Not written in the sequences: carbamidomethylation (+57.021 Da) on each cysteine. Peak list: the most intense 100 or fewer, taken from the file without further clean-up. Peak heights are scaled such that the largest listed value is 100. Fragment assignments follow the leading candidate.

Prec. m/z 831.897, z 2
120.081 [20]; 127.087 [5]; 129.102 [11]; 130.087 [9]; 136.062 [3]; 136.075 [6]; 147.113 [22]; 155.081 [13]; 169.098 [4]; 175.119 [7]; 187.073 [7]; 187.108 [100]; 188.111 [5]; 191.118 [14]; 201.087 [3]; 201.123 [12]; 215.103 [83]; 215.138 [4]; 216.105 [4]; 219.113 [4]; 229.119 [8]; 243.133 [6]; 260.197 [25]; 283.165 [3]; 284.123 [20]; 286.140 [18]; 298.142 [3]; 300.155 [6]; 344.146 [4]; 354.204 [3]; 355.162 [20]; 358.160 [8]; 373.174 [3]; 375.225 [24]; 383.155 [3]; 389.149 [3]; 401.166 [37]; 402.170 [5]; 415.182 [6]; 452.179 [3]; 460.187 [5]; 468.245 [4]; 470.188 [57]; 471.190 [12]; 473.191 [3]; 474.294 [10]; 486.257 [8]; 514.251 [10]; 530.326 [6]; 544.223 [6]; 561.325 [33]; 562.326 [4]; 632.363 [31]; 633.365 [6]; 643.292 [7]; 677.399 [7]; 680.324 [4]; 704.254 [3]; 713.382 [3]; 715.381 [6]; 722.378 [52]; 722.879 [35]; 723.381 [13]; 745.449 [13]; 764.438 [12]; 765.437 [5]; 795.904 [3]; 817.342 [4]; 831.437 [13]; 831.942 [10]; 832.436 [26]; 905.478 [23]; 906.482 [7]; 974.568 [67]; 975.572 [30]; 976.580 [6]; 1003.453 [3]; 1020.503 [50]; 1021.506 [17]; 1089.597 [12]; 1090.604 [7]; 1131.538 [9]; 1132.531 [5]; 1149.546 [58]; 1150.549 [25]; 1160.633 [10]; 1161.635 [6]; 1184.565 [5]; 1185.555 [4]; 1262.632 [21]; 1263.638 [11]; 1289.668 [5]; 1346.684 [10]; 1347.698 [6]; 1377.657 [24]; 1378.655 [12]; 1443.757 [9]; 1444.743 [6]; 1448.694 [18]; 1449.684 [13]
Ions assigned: y1 +K 147.113 | y2 +L 260.197 | y3 +D 375.225 | y4 +V 474.294 | y5 +S 561.325 | y6 +A 632.363 | y7 +L 745.449 | y8 +C 905.478 | y9 +D 1020.503 | y10 +E 1149.546 | y11 +L 1262.632 | y12 +D 1377.657 | y13 +A 1448.694 | b2 +DV 215.103 | b3 +A 286.140 | b4 +D 401.166 | b5 +L 514.251 | b6 +E 643.292 | y1-H2O 129.102 | y1-NH3 130.087 | y10-H2O 1131.538 | y12-H2O++ 680.324 | b4-H2O 383.155 | a2 187.108 | a4 373.174 | a5 486.257 | AD internal 187.073 | DL-CO internal 201.123 | LE-CO internal 215.138 | DL internal 229.119 | LE internal 243.133 | ADL internal 300.155 | DLE internal 358.160 | DCL internal 389.149 | DCLA internal 460.187 | DLED internal 473.191 | a2 isotope 188.111 | b2 isotope 216.105 | b4 isotope 402.170 | y5 isotope 562.326 | y6 isotope 633.365 | y8 isotope 906.482 | y9 isotope 1021.506 | y10 isotope 1150.549 | y11 isotope 1263.638 | y12 isotope 1378.655
Suggested sequence: DVADLEDCLASVDLK (99%)
Molecular formula: C69H115N17O28S
Calculated mass: 1661.7818 Da
Matched intensity: 57%
Backbone bonds with an ion: 13 of 14
Order not fixed by the main ion series: D1-V2

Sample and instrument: The biological material was derived from Methylocystis hydrogenophila. Conditions of this sample: strain: SC2; material: cells. The proteins had been digested by trypsin. Instrument of acquisition: Q Exactive.